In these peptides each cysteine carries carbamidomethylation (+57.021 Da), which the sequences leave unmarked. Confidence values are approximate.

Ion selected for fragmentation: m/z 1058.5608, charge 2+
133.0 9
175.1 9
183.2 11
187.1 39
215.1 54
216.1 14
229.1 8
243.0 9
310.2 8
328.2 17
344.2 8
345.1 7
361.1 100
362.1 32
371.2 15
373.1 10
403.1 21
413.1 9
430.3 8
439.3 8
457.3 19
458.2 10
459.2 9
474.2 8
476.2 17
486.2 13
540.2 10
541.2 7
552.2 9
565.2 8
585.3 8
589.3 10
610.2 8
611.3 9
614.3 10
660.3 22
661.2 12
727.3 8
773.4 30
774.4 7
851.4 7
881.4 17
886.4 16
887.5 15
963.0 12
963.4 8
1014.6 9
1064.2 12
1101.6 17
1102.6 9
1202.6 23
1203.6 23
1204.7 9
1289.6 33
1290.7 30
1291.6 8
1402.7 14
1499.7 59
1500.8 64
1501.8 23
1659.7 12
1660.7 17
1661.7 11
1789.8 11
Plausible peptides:
* TIIECPLSTSQIIALDWR, probability 99%
Mods: only the fixed ones | Elemental formula: C94H154N24O29S | Theoretical neutral mass: 2115.1034 Da | Matched intensity: 62% | Protein match: Nitroreductase domain-containing protein (Tery_2359, Q112J5) | Organism: Trichodesmium erythraeum | Residues the ladder does not order: T1-I2
Assignments:
133.0 9 ?
175.1 9 y1+
183.2 11 ?
187.1 39 a2+
215.1 54 b2+
216.1 14 ?
229.1 8 ?
243.0 9 ?
310.2 8 b3-H2O+
328.2 17 b3+
344.2 8 y2-NH3+
345.1 7 ?
361.1 100 y2+
362.1 32 y2+ M+1
371.2 15 ?
373.1 10 ?
403.1 21 ?
413.1 9 ?
430.3 8 ?
439.3 8 b4-H2O+
457.3 19 b4+
458.2 10 ?
459.2 9 ?
474.2 8 ?
476.2 17 y3+
486.2 13 ?
540.2 10 ?
541.2 7 ?
552.2 9 ?
565.2 8 ?
585.3 8 ?
589.3 10 y4+
610.2 8 ?
611.3 9 ?
614.3 10 ?
660.3 22 y5+
661.2 12 y5+ M+1
727.3 8 ?
773.4 30 y6+
774.4 7 y6+ M+1
851.4 7 ?
881.4 17 ?
886.4 16 y7+
887.5 15 ?
963.0 12 ?
963.4 8 ?
1014.6 9 y8+
1064.2 12 ?
1101.6 17 y9+
1102.6 9 y9+ M+1
1202.6 23 y10+
1203.6 23 ?
1204.7 9 ?
1289.6 33 y11+
1290.7 30 y11+ M+1
1291.6 8 ?
1402.7 14 y12+
1499.7 59 y13+
1500.8 64 y13+ M+1
1501.8 23 ?
1659.7 12 y14+
1660.7 17 ?
1661.7 11 ?
1789.8 11 ?

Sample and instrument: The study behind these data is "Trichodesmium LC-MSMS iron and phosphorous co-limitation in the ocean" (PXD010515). Species: Trichodesmium erythraeum IMS101. The sample: strain: IMS101. The proteins underwent trypsin digestion. Run on Orbitrap Fusion. MS2 resolution: low (0.5 m/z tolerance).